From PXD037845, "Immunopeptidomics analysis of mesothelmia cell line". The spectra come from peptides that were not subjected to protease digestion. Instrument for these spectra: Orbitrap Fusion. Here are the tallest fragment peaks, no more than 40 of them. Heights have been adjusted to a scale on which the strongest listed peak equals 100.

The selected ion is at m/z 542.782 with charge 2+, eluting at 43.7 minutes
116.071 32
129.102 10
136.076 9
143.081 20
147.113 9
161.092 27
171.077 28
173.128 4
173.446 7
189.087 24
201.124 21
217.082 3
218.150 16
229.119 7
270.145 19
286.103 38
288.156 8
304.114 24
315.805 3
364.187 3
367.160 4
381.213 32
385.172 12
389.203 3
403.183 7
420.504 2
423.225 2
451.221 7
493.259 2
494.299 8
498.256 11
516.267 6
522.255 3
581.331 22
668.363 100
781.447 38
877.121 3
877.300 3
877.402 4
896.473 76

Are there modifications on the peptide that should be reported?
None.

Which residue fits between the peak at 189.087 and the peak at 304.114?
It works out to 115.027, which fits aspartate (D) (residue mass 115.027).

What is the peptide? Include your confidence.
STDISSLYAK (confident)

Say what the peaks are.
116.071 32 ?
129.102 10 y1-H2O
136.076 9 imm(Y)
143.081 20 ?
147.113 9 y1
161.092 27 a2
171.077 28 b2-H2O
173.128 4 ?
173.446 7 ?
189.087 24 b2
201.124 21 y2-NH3
217.082 3 int(TD)
218.150 16 y2
229.119 7 int(DI)
270.145 19 int(ISS-H2O)
286.103 38 b3-H2O
288.156 8 int(ISS)
304.114 24 b3
315.805 3 ?
364.187 3 y3-NH3
367.160 4 ?
381.213 32 y3
385.172 12 ?
389.203 3 ?
403.183 7 int(DISS)
420.504 2 ?
423.225 2 ?
451.221 7 int(SSLY)
493.259 2 ?
494.299 8 y4
498.256 11 ?
516.267 6 ?
522.255 3 ?
581.331 22 y5
668.363 100 y6
781.447 38 y7
877.121 3 ?
877.300 3 ?
877.402 4 ?
896.473 76 y8

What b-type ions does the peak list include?
b2 and b3.

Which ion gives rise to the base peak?
The signal at m/z 668.363 corresponds to y6, namely the last 6 residues (SSLYAK), charge 1+.

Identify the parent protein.
tRNA (guanine(27)-N(2))-dimethyltransferase (TRMT1L, Q7Z2T5), residues 399 to 408.

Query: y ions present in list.
y1, y2, y3, y4, y5, y6, y7 and y8.